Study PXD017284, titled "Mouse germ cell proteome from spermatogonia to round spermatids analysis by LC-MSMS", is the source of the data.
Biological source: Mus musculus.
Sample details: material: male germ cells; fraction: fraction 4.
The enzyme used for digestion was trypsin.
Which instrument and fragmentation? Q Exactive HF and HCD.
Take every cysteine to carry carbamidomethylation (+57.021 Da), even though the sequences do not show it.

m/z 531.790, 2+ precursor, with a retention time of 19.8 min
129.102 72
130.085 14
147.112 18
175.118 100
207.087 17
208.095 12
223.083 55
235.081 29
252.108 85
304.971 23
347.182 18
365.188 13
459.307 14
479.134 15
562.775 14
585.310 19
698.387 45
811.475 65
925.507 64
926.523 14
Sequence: HNLLSSHVR - near certain
Mods: none
Elemental formula: C45H75N17O13
Calculated monoisotopic mass: 1061.5730 Da
Matched intensity: 62%
Bond coverage: 5 of 8
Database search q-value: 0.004
Species: Mus musculus
Observed mass: 1061.565 Da
Specificity: one end was not made by the enzyme
Order not fixed by the main ion series: S5-V8
Fragment assignments:
| m/z | ion |
|---|---|
| 175.118 | y1 |
| 235.081 | b2-NH3 |
| 252.108 | b2 |
| 347.182 | b3-H2O |
| 365.188 | b3 |
| 585.310 | y5 |
| 698.387 | y6 |
| 811.475 | y7 |
| 925.507 | y8 |